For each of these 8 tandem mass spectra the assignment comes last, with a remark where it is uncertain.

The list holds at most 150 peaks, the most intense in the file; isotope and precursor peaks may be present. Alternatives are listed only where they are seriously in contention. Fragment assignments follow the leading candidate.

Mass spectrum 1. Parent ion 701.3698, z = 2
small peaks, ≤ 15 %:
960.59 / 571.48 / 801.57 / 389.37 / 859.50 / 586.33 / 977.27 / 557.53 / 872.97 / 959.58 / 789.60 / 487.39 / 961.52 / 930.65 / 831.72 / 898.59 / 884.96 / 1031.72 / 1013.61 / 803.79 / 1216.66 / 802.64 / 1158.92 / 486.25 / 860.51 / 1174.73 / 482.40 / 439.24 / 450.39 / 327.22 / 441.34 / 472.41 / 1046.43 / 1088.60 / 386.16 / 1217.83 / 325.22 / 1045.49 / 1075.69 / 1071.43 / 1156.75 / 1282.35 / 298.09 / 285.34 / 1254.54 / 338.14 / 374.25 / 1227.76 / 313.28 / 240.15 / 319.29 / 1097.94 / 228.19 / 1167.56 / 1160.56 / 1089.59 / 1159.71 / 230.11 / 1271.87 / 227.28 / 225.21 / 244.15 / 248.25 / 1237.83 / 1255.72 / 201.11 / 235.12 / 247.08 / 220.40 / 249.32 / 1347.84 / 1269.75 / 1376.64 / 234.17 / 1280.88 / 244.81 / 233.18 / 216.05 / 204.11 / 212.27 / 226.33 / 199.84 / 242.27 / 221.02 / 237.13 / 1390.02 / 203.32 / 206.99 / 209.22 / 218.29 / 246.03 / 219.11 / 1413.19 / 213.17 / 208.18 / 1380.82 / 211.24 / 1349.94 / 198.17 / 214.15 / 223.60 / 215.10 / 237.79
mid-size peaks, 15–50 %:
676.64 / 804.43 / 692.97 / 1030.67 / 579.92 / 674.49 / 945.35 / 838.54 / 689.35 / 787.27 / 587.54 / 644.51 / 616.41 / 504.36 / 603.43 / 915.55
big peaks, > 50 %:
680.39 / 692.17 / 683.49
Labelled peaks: y(3) +TLR = 389.37, y(4) +D = 504.36, y(5) +V = 603.43, y(6) +A = 674.49, y(8) +QL = 915.55, y(9) +D = 1030.67, y(10)(2+) +K = 579.92, y(11)(2+) +E = 644.51, b(2) +NE = 244.15, b(8) = 898.59, b(11) +DTL = 1227.76, y(4)-H2O = 486.25, y(5)-NH3 = 586.33, b(2)-NH3 = 227.28, b(4) or y(4)-NH3 = 487.39, prec-H2O(2+) = 692.17, y(9) iso1 = 1031.72
Likeliest peptide: NEKDQLAVDTLR
How sure: near certain
Other candidates: none
Calculated mass: 1400.7260 Da
Matched intensity: 28%

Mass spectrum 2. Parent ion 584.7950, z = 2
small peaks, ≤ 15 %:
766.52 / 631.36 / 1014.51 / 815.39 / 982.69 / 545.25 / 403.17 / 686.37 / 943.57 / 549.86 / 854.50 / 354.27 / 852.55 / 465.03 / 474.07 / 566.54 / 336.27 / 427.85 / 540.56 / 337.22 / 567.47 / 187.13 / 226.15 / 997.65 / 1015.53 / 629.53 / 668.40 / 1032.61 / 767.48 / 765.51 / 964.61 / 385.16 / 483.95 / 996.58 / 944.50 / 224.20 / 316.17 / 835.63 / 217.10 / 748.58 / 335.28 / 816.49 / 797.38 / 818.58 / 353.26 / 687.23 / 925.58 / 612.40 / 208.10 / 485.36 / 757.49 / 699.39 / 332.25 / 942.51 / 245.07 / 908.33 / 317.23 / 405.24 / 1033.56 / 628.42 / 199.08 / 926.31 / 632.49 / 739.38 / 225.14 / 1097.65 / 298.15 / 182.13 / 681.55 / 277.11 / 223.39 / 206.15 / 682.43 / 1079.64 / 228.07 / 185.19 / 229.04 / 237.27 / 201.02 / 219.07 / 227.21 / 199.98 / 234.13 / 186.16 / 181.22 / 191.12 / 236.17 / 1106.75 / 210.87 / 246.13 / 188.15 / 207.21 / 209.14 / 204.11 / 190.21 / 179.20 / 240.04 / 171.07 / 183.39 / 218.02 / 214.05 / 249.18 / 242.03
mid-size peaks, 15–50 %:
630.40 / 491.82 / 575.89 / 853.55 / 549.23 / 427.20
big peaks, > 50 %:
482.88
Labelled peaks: y(2) +AK[Label:13C(6)15N(2)] = 226.15, y(3) +Q = 354.27, y(5) +FE = 630.40, y(6) +K[Label:13C(6)15N(2)] = 766.52, y(7) +S = 853.55, y(7)(2+) = 427.20, y(8) +E = 982.69, y(8)(2+) = 491.82, y(9)(2+) +D = 549.23, b(2) +AD = 187.13, b(3) +E = 316.17, b(4) +S = 403.17, b(6) +K[Label:13C(6)15N(2)]F = 686.37, b(7) +E = 815.39, b(8) +Q = 943.57, b(9) +A = 1014.51, y(3)-H2O = 336.27, y(8)-H2O = 964.61, y(8)-H2O(2+) = 482.88, b(4)-H2O = 385.16, b(6)-H2O = 668.40, b(9)-H2O = 996.58, prec-H2O(2+) = 575.89, y(5) iso1 = 631.36, b(6) iso1 = 687.23, y(6) iso1 = 767.48, b(7) iso1 = 816.49, y(7) iso1 = 854.50, b(8) iso1 = 944.50, b(9) iso1 = 1015.53
Likeliest peptide: ADESK[Label:13C(6)15N(2)]FEQAK[Label:13C(6)15N(2)]
How sure: near certain
Other candidates: none
Calculated mass: 1167.5743 Da
Matched intensity: 79%

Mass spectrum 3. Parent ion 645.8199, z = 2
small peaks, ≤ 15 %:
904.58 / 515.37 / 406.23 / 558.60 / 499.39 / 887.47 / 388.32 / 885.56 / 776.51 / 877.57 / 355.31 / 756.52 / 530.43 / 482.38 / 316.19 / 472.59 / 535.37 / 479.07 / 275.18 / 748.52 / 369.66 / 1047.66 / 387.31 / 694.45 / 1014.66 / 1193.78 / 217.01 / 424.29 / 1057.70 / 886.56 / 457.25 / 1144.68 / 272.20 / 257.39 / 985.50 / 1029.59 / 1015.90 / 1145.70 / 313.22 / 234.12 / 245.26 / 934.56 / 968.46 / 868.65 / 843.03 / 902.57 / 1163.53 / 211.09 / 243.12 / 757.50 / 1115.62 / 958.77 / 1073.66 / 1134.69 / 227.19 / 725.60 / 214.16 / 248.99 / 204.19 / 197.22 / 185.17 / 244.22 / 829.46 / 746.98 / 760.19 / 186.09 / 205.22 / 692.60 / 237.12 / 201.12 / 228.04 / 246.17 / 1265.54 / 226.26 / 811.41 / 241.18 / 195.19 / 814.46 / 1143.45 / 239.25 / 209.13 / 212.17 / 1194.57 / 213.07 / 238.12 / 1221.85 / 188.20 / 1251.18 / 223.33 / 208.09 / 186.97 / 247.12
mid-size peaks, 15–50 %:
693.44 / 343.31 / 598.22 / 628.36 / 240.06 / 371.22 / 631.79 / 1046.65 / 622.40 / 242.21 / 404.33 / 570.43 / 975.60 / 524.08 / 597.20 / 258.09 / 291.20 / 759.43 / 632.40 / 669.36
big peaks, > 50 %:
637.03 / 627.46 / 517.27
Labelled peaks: y(6) = 776.51, y(7) +K = 904.58, b(2) +[Carbamidomethyl]-IT = 272.20, b(3) +D = 387.31, b(4) +K = 515.37, b(6) +QW = 829.46, b(8) +ED = 1073.66, b(9) +A = 1144.68, y(6)-NH3 = 759.43, y(7)-NH3 = 887.47, prec-H2O(2+) = 637.03, b(9) iso1 = 1145.70
Likeliest peptide: [Carbamidomethyl]-ITDKQWEDAK
How sure: toss-up
Other candidates: none

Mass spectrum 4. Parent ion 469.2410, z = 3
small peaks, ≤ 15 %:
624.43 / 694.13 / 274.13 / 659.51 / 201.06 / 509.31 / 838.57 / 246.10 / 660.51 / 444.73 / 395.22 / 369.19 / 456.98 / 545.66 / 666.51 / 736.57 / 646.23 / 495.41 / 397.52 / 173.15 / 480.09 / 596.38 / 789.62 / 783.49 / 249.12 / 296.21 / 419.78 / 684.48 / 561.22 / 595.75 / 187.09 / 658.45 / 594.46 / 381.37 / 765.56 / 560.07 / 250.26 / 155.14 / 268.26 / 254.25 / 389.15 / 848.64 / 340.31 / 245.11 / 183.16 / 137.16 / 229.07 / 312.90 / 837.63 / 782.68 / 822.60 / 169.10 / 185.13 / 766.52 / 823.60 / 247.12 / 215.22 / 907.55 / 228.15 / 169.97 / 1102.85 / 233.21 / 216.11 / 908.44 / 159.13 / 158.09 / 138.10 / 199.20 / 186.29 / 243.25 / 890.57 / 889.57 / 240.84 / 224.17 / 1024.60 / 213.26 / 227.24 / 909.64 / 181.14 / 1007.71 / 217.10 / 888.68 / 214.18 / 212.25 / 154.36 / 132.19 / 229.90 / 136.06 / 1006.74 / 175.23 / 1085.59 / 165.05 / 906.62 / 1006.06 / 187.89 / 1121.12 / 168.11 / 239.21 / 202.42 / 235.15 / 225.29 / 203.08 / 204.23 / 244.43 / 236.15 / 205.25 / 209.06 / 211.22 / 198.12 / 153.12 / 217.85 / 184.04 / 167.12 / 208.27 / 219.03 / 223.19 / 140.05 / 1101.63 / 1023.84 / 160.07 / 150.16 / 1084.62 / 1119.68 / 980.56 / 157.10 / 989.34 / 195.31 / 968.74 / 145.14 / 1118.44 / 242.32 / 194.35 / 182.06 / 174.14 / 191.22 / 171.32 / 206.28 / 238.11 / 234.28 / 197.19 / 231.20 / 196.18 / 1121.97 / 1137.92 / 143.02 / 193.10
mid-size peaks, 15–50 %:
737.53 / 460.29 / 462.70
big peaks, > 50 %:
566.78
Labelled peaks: y(6) = 789.62, y(6)(2+) = 395.22, y(7)(2+) +V = 444.73, y(8)(2+) +E = 509.31, y(9)(2+) +D = 566.78, y(10)(2+) +W = 659.51, b(2) +SW = 274.13, a(2) = 246.10
Likeliest peptide: SWDEVPEEIK[Label:13C(6)15N(2)]R[Label:13C(6)15N(4)]
How sure: near certain
Other candidates: none
Calculated mass: 1404.7004 Da
Matched intensity: 38%

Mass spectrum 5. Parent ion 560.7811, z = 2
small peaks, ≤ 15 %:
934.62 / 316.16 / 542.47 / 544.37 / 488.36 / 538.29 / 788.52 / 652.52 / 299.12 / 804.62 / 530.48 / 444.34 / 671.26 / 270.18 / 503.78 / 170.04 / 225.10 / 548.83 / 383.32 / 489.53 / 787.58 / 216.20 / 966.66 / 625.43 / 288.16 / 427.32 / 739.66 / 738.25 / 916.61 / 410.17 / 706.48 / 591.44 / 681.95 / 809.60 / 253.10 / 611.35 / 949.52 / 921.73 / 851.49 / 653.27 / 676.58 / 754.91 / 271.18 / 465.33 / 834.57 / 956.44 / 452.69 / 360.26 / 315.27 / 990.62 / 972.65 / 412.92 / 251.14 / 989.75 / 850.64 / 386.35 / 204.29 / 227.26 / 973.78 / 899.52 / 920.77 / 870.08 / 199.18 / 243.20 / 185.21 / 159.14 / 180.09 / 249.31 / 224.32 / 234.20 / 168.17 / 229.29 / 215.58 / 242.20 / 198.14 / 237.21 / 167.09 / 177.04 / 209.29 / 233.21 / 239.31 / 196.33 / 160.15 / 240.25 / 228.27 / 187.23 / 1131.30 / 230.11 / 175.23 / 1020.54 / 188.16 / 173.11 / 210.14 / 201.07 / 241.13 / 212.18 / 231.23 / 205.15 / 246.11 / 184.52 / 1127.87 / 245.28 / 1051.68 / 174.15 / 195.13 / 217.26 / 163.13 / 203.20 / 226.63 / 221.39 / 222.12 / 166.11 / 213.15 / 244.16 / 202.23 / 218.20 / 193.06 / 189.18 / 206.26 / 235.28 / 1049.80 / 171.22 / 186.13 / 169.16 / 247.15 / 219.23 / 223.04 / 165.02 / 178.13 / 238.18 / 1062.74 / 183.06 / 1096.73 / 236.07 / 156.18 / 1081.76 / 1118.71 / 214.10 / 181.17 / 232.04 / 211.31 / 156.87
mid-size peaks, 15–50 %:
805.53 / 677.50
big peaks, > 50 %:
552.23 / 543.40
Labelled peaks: y(2) +DK[Label:13C(6)15N(2)] = 270.18, y(3) +I = 383.32, y(4) +F = 530.48, y(5) +F = 677.50, y(6) +Q = 805.53, y(7) +E = 934.62, b(2) +WE = 316.16, b(3) +Q = 444.34, b(4) +F = 591.44, b(7) +FID = 966.66, y(6)-H2O = 787.58, y(6)-NH3 = 788.52, y(7)-H2O = 916.61, b(3)-NH3 = 427.32, a(2) = 288.16, prec-H2O(2+) = 552.23
Likeliest peptide: WEQFFIDK[Label:13C(6)15N(2)]
How sure: near certain
Other candidates: none
Calculated mass: 1119.5480 Da
Matched intensity: 51%

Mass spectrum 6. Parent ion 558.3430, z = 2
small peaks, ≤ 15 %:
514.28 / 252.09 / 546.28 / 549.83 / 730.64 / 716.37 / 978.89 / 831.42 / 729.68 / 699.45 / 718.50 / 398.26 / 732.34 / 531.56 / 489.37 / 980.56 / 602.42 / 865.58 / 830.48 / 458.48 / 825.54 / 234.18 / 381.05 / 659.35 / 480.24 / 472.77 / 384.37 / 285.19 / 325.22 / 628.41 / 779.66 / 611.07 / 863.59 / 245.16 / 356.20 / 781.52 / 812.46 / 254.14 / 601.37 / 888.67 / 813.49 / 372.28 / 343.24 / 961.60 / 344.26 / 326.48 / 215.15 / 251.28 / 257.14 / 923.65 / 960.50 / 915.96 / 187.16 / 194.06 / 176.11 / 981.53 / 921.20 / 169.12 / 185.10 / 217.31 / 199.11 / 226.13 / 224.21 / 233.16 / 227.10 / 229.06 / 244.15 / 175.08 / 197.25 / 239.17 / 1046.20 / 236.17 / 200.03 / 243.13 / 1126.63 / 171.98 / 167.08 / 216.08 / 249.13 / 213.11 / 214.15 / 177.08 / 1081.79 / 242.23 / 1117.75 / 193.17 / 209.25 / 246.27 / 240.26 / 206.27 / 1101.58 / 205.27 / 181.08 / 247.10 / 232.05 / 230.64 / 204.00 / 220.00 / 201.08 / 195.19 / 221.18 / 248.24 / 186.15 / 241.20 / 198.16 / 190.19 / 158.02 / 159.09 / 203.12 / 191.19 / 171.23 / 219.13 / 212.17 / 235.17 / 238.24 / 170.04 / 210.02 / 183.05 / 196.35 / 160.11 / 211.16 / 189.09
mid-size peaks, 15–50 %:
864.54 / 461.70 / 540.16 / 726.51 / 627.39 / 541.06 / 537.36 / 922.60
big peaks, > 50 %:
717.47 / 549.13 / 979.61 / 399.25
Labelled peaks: y(2) +PK[Label:13C(6)15N(2)] = 252.09, y(3) +F = 399.25, y(4) +D = 514.28, y(5) +I = 627.39, y(6) +V = 726.51, y(7) +V = 825.54, y(8) +P = 922.60, y(8)(2+) = 461.70, y(9) +G = 979.61, b(5) = 489.37, b(6) +I = 602.42, b(7) +D = 717.47, b(8) +F = 864.54, y(2)-H2O = 234.18, b(4)-H2O = 372.28, b(7)-H2O = 699.45, prec-H2O(2+) = 549.13, y(5) iso1 = 628.41, b(7) iso1 = 718.50, b(8) iso1 = 865.58, y(8) iso1 = 923.65, y(9) iso1 = 980.56
Likeliest peptide: K[Label:13C(6)15N(2)]GPVVIDFPK[Label:13C(6)15N(2)]
How sure: near certain
Other candidates: none
Calculated mass: 1114.6721 Da
Matched intensity: 64%

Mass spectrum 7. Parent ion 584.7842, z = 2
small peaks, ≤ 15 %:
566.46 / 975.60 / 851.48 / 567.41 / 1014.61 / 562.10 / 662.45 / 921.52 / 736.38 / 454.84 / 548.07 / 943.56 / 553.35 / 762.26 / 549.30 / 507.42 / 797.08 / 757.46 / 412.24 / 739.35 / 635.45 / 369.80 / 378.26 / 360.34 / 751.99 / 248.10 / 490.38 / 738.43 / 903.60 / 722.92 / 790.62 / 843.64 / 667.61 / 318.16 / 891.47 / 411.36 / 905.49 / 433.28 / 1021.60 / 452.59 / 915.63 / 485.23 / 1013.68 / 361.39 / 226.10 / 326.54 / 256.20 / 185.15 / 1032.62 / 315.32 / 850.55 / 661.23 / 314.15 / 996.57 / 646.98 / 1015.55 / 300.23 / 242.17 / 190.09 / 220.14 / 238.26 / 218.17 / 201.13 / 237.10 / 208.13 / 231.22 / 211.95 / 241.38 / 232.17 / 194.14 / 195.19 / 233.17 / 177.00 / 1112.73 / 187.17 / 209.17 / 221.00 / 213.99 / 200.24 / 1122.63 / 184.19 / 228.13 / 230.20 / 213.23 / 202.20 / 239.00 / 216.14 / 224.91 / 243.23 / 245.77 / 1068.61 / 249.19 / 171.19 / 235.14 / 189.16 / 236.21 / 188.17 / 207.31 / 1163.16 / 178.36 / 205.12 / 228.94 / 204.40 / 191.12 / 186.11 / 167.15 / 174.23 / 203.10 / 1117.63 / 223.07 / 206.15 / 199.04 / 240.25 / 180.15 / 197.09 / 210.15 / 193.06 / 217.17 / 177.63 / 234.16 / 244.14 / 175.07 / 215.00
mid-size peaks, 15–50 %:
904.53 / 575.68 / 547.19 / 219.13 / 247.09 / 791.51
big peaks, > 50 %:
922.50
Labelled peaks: y(5) = 635.45, y(6) +T = 736.38, y(7) +D = 851.48, y(8) +A = 922.50, y(9) +V = 1021.60, b(2) +FV = 247.09, b(4) +AD = 433.28, b(9) = 1014.61, a(2) = 219.13, prec-H2O(2+) = 575.68, b(9) iso1 = 1015.55
Likeliest peptide: FVADTSYETK[Label:13C(6)15N(2)]
How sure: near certain
Other candidates: none
Calculated mass: 1167.5539 Da
Matched intensity: 40%

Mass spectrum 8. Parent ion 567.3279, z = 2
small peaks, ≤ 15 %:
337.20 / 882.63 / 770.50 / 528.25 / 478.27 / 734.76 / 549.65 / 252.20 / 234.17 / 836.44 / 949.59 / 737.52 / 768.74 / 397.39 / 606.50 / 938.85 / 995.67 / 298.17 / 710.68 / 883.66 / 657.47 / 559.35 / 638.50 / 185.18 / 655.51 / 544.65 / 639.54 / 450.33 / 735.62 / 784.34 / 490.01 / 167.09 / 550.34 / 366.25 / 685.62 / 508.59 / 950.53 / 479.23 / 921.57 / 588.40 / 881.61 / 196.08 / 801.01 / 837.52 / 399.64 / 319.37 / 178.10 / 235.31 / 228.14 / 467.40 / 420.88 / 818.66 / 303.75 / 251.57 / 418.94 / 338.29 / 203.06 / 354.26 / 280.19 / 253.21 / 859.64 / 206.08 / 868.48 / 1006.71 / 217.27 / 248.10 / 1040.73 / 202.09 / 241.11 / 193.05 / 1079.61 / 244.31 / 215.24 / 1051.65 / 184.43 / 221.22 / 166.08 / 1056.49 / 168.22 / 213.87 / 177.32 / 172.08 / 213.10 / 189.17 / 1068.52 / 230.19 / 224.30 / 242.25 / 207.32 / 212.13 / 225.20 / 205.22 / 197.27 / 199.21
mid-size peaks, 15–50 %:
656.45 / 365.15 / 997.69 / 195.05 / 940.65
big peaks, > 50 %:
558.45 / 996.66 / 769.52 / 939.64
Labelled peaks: y(1) +R[Label:13C(6)15N(4)] = 185.18, y(2) +L = 298.17, y(3) +V = 397.39, y(4) +M = 528.25, y(5) +Q = 656.45, y(6) +L = 769.52, y(7) +I = 882.63, y(8) +G = 939.64, y(9) +G = 996.66, b(2) +HG = 195.05, b(3) +G = 252.20, b(4) +I = 365.15, b(5) +L = 478.27, b(6) +Q = 606.50, b(7) +M = 737.52, b(8) +V = 836.44, b(9) +L = 949.59, y(5)-H2O = 638.50, b(3)-H2O = 234.17, a(4) = 337.20, a(5) = 450.33, prec-H2O(2+) = 558.45, b(4) iso1 = 366.25, b(5) iso1 = 479.23, y(5) iso1 = 657.47, y(6) iso1 = 770.50, b(8) iso1 = 837.52, y(7) iso1 = 883.66, y(8) iso1 = 940.65, b(9) iso1 = 950.53, y(9) iso1 = 997.69
Likeliest peptide: HGGILQMVLR[Label:13C(6)15N(4)]
How sure: near certain
Other candidates: none
Calculated mass: 1132.6415 Da
Matched intensity: 85%

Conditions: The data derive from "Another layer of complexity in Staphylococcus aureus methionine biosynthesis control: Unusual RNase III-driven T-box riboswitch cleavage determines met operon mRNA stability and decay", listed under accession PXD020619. Sample species: Staphylococcus aureus subsp. aureus str. Newman. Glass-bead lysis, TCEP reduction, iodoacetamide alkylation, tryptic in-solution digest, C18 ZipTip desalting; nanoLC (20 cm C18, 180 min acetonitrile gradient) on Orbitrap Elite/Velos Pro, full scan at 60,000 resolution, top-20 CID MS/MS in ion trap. Proteins were cut into peptides with trypsin. Fragments were measured at unit resolution, so match them within 0.5 m/z.